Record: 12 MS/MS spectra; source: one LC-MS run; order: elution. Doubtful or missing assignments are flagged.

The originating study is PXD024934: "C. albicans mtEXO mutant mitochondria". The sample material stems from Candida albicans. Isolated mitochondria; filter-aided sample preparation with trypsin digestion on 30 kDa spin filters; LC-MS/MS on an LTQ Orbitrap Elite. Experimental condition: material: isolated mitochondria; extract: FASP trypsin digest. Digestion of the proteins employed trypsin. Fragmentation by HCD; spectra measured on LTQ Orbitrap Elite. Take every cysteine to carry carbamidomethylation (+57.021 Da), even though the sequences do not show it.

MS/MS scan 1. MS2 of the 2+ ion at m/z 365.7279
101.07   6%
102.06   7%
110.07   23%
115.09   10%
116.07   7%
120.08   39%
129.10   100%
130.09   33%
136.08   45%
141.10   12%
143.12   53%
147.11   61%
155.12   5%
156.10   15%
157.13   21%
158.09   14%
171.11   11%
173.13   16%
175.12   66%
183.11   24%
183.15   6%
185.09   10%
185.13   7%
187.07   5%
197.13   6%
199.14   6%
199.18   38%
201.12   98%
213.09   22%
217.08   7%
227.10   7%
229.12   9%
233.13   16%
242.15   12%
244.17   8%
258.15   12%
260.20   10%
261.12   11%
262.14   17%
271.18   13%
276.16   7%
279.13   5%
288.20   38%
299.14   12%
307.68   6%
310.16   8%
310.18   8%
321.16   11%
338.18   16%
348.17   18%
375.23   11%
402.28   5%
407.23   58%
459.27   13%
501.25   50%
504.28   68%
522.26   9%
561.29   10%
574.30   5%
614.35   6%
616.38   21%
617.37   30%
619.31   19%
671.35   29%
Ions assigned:
- 147.11: y1 +K
- 402.28: y4 +ALA
- 129.10: y1-H2O
- 130.09: y1-NH3
- 201.12: y2-NH3
- 183.11: b2-NH3
- 102.06: immonium E
Likeliest peptide: KAEALAK
Certainty: tentative

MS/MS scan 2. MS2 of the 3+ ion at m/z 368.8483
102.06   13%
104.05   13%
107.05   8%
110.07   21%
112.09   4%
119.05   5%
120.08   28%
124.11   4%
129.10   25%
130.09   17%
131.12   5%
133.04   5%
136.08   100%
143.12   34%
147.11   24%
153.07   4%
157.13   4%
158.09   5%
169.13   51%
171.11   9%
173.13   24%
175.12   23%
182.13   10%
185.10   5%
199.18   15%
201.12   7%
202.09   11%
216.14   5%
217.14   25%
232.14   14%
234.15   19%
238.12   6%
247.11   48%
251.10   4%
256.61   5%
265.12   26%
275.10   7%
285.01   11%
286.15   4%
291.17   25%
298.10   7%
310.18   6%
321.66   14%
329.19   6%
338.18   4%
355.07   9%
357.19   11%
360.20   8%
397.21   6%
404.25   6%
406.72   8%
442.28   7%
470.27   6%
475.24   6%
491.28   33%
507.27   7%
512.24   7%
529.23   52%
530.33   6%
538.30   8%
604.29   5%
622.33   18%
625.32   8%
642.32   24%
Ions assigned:
- 175.12: y1 +R
- 232.14: y2 +G
- 185.10: y3^2 +H
- 529.23: y4 +C
- 265.12: y4^2
- 642.32: y5 +I
- 321.66: y5^2
- 406.72: y7^2 +GL
- 158.09: y1-NH3
- 256.61: y4-NH3^2
- 275.10: b2-H2O
- 102.06: a1
- 110.07: immonium H
- 112.09: immonium R-NH3
- 133.04: immonium C(cam)
- 136.08: immonium Y
Likeliest peptide: EYGLICHGR
Certainty: firm
Precursor error: +4.4 ppm

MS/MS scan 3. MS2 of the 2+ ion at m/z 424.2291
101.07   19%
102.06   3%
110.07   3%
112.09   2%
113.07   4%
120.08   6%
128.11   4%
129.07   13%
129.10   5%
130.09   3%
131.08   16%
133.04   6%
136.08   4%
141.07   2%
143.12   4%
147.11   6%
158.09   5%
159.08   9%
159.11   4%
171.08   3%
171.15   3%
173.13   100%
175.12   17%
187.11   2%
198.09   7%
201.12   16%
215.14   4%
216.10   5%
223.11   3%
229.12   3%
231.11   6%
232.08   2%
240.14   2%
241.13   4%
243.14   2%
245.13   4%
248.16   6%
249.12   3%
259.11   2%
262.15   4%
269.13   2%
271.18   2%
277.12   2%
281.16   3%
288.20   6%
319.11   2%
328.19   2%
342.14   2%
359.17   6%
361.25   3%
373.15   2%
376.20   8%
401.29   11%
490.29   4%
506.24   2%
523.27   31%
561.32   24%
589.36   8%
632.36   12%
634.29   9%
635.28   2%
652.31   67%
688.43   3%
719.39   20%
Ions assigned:
- 175.12: y1 +R
- 288.20: y2 +L
- 401.29: y3 +L
- 561.32: y4 +C
- 281.16: y4^2
- 632.36: y5 +A
- 719.39: y6 +S
- 129.07: b2 +GA
- 216.10: b3 +S
- 158.09: y1-NH3
- 271.18: y2-NH3
- 198.09: b3-H2O
- 269.13: b4-H2O
- 101.07: a2
- 319.11: int. SAC
- 112.09: immonium R-NH3
- 133.04: immonium C(cam)
Likeliest peptide: GASACLLR
Certainty: firm
Precursor error: +6.5 ppm
Likely also present: ASVVEITK/2 at m/z 423.75, with y1 147.11, b2 159.08, y2 248.16, y3 361.25, y4 490.29, y5 589.36, y6 688.43

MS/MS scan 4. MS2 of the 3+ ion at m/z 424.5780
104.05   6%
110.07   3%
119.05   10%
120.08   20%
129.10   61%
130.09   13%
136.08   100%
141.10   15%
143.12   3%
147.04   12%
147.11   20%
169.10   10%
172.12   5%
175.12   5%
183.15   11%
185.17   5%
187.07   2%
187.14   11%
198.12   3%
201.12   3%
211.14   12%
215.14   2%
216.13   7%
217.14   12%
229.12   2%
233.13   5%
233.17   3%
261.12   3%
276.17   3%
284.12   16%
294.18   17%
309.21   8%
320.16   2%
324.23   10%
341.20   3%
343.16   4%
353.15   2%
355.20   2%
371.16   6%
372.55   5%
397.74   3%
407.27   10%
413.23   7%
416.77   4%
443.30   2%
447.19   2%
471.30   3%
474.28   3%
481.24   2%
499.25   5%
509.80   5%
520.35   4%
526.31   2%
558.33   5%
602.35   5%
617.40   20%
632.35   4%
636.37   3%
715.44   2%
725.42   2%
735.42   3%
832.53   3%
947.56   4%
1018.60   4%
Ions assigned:
- 175.12: y1 +R
- 413.23: y3 +TH
- 526.31: y4 +I
- 324.23: b3-NH3
- 110.07: immonium H
- 120.08: immonium F
Likeliest peptide: LKVEEFITHR
Certainty: tentative

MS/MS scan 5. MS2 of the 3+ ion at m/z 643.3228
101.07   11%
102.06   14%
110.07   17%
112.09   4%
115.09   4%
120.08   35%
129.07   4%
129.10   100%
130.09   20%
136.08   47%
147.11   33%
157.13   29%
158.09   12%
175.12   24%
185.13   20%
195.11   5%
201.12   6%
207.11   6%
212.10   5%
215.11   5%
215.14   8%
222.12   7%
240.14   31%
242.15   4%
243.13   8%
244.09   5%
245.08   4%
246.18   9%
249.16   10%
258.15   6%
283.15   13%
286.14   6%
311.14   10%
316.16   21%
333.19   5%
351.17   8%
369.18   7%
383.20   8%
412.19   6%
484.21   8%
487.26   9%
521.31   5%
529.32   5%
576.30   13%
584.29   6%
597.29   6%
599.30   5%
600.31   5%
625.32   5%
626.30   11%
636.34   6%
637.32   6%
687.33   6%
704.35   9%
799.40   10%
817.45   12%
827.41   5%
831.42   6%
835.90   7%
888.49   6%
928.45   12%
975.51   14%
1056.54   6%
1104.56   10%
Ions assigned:
- 147.11: y1 +K
- 246.18: y2 +V
- 521.31: y4 +QF
- 636.34: y5 +D
- 799.40: y6 +Y
- 928.45: y7 +E
- 1056.54: y8 +K
- 835.90: y13^2
- 600.31: y14^3 +K
- 258.15: b2 +EK
- 129.10: y1-H2O
- 130.09: y1-NH3
- 584.29: y9-NH3^2
- 240.14: b2-H2O
- 369.18: b3-H2O
- 484.21: b4-H2O
- 597.29: b5-H2O
- 102.06: a1
- 637.32: precursor-H2O^3
- 101.07: immonium Q
- 120.08: immonium F
- 136.08: immonium Y
Likeliest peptide: EKEDLEQKEYDQFVK
Certainty: good
Precursor error: +13.2 ppm

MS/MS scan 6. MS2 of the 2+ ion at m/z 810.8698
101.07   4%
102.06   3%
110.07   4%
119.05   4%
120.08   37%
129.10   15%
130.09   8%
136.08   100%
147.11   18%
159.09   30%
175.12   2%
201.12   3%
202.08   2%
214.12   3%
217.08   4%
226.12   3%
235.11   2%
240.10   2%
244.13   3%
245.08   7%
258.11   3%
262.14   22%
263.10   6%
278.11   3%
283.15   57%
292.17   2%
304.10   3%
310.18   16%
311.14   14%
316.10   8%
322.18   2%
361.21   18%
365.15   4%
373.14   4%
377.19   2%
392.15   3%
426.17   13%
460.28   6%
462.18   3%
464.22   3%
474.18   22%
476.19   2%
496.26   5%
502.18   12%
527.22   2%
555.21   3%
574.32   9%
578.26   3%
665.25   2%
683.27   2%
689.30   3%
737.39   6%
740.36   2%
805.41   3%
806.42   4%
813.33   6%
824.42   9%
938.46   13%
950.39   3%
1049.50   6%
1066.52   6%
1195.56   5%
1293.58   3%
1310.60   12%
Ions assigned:
- 147.11: y1 +K
- 262.14: y2 +D
- 361.21: y3 +V
- 460.28: y4 +V
- 574.32: y5 +N
- 737.39: y6 +Y
- 824.42: y7 +S
- 938.46: y8 +N
- 1066.52: y9 +Q
- 1195.56: y10 +E
- 1310.60: y11 +D
- 311.14: b2 +YF
- 426.17: b3 +D
- 555.21: b4 +E
- 683.27: b5 +Q
- 129.10: y1-H2O
- 130.09: y1-NH3
- 244.13: y2-H2O
- 806.42: y7-H2O
- 1049.50: y9-NH3
- 283.15: a2
- 527.22: a4
- 202.08: int. NS
- 214.12: int. NV
- 217.08: int. DE-CO
- 235.11: int. FD-CO
- 240.10: int. EQ-H2O
- 245.08: int. DE
- 258.11: int. EQ
- 263.10: int. FD
- 278.11: int. YN
- 365.15: int. NSY
- 373.14: int. DEQ
- 392.15: int. FDE
- 101.07: immonium Q
- 102.06: immonium E
- 120.08: immonium F
- 136.08: immonium Y
Likeliest peptide: YFDEQNSYNVVDK
Certainty: firm
Precursor error: +9.1 ppm

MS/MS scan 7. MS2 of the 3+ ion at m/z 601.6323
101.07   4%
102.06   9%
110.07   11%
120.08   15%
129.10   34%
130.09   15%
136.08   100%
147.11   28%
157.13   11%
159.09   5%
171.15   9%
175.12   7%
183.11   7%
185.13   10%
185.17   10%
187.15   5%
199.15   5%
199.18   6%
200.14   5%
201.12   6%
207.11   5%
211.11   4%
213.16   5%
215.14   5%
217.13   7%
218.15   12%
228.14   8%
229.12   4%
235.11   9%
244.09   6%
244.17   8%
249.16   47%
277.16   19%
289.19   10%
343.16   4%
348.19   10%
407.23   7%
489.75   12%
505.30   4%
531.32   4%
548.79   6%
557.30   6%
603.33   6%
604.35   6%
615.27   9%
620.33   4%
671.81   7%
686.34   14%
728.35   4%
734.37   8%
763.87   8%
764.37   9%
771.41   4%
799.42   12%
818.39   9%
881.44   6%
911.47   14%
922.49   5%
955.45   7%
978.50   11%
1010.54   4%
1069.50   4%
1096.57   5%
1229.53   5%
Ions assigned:
- 147.11: y1 +K
- 218.15: y2 +A
- 289.19: y3 +A
- 531.32: y5 +LE
- 818.39: y8 +GDD
- 955.45: y9 +H
- 1069.50: y10 +N
- 1229.53: y11 +C
- 615.27: y11^2
- 671.81: y12^2 +I
- 728.35: y13^2 +L
- 763.87: y14^2 +A
- 277.16: b2 +LY
- 348.19: b3 +A
- 129.10: y1-H2O
- 130.09: y1-NH3
- 200.14: y2-H2O
- 201.12: y2-NH3
- 249.16: a2
- 157.13: int. AL-CO
- 185.13: int. AL
- 207.11: int. YA-CO
- 229.12: int. DL
- 235.11: int. YA
- 102.06: immonium E
- 110.07: immonium H
- 136.08: immonium Y
- 764.37: y14^2 iso1
Likeliest peptide: LYALICNHGDDLEAAK
Certainty: firm
Precursor error: +4.5 ppm

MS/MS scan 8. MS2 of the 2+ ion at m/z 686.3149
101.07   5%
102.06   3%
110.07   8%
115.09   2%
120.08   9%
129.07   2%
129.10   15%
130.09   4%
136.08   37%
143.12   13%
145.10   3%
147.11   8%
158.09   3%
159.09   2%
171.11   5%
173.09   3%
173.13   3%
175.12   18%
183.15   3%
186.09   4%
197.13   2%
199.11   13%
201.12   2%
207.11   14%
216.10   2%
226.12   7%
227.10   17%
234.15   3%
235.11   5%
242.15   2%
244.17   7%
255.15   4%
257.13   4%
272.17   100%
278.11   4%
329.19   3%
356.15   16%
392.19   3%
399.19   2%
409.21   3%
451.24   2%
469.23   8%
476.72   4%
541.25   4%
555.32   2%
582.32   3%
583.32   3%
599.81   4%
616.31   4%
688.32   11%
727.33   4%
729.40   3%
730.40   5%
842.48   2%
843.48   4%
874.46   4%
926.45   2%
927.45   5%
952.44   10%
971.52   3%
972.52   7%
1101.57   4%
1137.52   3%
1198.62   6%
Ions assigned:
- 147.11: y1 +K
- 234.15: y2 +S
- 541.25: y4 +CF
- 727.33: y5 +W
- 952.44: y7 +PQ
- 476.72: y7^2
- 1137.52: y10 +GGA
- 235.11: b2 +YA
- 129.10: y1-H2O
- 130.09: y1-NH3
- 207.11: a2
- 186.09: int. AGG
- 226.12: int. GAP
- 257.13: int. AGGA
- 101.07: immonium Q
- 120.08: immonium F
- 136.08: immonium Y
- 159.09: immonium W
Likeliest peptide: YAGGAPQWCFSK
Certainty: firm
Precursor error: +5.5 ppm

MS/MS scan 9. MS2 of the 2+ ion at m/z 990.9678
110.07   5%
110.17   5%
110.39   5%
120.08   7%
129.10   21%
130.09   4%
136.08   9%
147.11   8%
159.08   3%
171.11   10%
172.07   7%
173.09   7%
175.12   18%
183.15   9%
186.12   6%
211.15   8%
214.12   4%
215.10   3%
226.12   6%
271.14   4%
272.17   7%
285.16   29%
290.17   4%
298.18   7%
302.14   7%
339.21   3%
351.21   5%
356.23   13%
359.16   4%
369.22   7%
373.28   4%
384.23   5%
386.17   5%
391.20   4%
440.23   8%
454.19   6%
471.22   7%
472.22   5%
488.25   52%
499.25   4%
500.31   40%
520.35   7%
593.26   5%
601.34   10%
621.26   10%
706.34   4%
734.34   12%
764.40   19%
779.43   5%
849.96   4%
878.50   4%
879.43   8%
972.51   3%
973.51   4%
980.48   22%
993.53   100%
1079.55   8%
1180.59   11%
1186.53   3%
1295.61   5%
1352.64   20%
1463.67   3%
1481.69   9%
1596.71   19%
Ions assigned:
- 175.12: y1 +R
- 391.20: y3 +SE
- 488.25: y4 +P
- 601.34: y5 +L
- 764.40: y6 +Y
- 879.43: y7 +D
- 980.48: y8 +T
- 1079.55: y9 +V
- 1180.59: y10 +T
- 1295.61: y11 +D
- 1352.64: y12 +G
- 1481.69: y13 +E
- 1596.71: y14 +D
- 171.11: b2 +IG
- 285.16: b3 +N
- 384.23: b4 +V
- 499.25: b5 +D
- 471.22: y4-NH3
- 1463.67: y13-H2O
- 356.23: a4
- 172.07: int. GN
- 183.15: int. LP-CO
- 186.12: int. NV-CO
- 211.15: int. LP
- 214.12: int. NV
- 215.10: int. VD
- 271.14: int. GNV
- 298.18: int. LPS
- 386.17: int. GNVD
- 136.08: immonium Y
Likeliest peptide: IGNVDEGDTVTDYLPSER as its M+1 isotope
Certainty: good

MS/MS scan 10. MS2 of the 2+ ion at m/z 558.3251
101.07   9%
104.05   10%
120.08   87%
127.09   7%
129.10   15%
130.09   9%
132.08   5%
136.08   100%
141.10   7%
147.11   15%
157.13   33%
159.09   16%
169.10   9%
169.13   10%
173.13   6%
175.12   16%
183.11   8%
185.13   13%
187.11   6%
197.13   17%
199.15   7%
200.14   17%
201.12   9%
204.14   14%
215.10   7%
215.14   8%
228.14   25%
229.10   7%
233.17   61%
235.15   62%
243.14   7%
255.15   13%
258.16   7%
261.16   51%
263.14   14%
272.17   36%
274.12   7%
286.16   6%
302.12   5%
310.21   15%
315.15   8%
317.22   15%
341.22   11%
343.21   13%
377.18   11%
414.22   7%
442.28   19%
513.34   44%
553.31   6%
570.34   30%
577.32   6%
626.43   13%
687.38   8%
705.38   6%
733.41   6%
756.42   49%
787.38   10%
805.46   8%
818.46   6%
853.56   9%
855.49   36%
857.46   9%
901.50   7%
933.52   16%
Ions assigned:
- 175.12: y1 +R
- 272.17: y2 +P
- 343.21: y3 +A
- 442.28: y4 +V
- 570.34: y5 +Q
- 756.42: y6 +W
- 855.49: y7 +V
- 261.16: b2 +FL
- 255.15: y2-NH3
- 553.31: y5-NH3
- 233.17: a2
- 414.22: int. VWQ
- 101.07: immonium Q
- 120.08: immonium F
- 159.09: immonium W
Likeliest peptide: FLVWQVAPR
Certainty: good
Precursor error: +6.2 ppm
Likely also present: YVNIIPVIGK/2 at m/z 558.35, with y1 147.11, y2 204.14, b2 263.14, y3 317.22, b3 377.18, y5 513.34, y6 626.43, y8 853.56

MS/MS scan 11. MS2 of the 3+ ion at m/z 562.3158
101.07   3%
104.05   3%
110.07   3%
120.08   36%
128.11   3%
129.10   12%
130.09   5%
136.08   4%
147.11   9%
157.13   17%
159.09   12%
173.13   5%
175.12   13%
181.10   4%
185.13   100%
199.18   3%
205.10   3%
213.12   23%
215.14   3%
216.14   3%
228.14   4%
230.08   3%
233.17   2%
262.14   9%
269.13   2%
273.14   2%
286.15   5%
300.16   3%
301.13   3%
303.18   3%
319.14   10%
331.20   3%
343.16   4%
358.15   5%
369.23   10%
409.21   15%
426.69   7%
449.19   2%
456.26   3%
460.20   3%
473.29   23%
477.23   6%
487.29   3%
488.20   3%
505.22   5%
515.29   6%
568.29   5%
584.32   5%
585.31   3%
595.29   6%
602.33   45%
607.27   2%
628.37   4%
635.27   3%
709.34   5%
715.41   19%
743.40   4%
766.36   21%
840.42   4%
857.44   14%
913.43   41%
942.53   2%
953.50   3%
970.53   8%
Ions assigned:
- 175.12: y1 +R
- 303.18: y2 +Q
- 473.29: y4 +GL
- 602.33: y5 +E
- 715.41: y6 +I
- 216.14: b2 +SK
- 515.29: b5 +GEI
- 628.37: b6 +I
- 743.40: b7 +D
- 857.44: b8 +N
- 970.53: b9 +L
- 286.15: y2-NH3
- 456.26: y4-NH3
- 584.32: y5-H2O
- 840.42: b8-NH3
- 953.50: b9-NH3
- 487.29: a5
- 942.53: a9
- 300.16: int. GEI
- 343.16: int. IDN
- 101.07: immonium Q
Likeliest peptide: SKGEIIDNLIEGLQR
Certainty: firm
Precursor error: +5.9 ppm

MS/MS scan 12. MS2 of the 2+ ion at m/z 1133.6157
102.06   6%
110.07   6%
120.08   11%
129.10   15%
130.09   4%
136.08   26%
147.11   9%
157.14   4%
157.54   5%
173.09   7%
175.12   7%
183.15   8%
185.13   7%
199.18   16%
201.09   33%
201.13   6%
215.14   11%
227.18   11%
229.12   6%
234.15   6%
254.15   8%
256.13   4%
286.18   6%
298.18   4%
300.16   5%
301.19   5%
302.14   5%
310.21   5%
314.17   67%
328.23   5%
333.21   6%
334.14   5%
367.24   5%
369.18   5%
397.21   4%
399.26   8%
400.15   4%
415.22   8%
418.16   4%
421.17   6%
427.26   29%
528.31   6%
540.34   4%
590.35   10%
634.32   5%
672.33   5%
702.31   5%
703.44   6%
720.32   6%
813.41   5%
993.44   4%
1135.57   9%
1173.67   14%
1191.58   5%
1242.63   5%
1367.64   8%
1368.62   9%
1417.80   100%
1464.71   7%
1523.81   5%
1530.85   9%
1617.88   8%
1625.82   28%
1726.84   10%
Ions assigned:
- 147.11: y1 +K
- 234.15: y2 +S
- 333.21: y3 +V
- 590.35: y6 +SAV
- 703.44: y7 +I
- 1242.63: y11
- 1625.82: y15
- 813.41: y15^2
- 201.09: b2 +AE
- 314.17: b3 +I
- 427.26: b4 +I
- 540.34: b5 +I
- 129.10: y1-H2O
- 130.09: y1-NH3
- 173.09: a2
- 286.18: a3
- 399.26: a4
- 199.18: int. II-CO
- 201.13: int. IS
- 215.14: int. IT
- 227.18: int. II
- 256.13: int. PSA
- 310.21: int. IIT-H2O
- 328.23: int. IIT
- 102.06: immonium E
- 120.08: immonium F
- 136.08: immonium Y
Likeliest peptide: AEIIITPSAQYDNFISAVVSK
Certainty: good
Precursor error: +12.2 ppm